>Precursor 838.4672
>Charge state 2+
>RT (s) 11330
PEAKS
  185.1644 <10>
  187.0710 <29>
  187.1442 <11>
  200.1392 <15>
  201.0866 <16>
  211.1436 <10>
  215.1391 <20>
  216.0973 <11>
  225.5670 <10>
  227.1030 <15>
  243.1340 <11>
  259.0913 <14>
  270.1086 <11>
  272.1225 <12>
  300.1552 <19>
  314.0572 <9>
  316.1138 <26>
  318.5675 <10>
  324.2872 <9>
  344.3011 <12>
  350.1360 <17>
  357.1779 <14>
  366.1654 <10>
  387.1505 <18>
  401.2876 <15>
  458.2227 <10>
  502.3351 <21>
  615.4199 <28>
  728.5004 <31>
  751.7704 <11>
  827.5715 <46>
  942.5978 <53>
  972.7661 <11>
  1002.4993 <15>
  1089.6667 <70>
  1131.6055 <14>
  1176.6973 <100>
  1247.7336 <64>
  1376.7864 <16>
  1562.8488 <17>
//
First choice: IGEEASFDVILTLLR, probability 99%
Monoisotopic mass: 1674.9192 Da
Precursor error: +0.4 ppm
Bond coverage: 11 of 14
Precursor neutral mass: 1674.920 Da
Residues whose order the peaks leave open: G2-E3, L13-R15
Fragment annotation: internal-GE (187.0710), internal-LT-CO (187.1442), internal-EA (201.0866), internal-LT (215.1391), internal-EE (259.0913), b3 (300.1552), internal-GEE (316.1138), internal-SFD (350.1360), internal-GEEA (387.1505), y3 (401.2876), y4 (502.3351), y5 (615.4199), y6 (728.5004), y7 (827.5715), y8 (942.5978), y9 (1089.6667), y10 (1176.6973), y11 (1247.7336), y12 (1376.7864), y14 (1562.8488)

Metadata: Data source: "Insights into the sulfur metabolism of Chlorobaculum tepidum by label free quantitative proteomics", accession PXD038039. Taxon: Chlorobaculum tepidum TLS. Conditions of this sample: material: whole cell lysate; time: 20 hours post incubation. Proteolytic enzyme: trypsin. The technique used to fragment the peptides was HCD.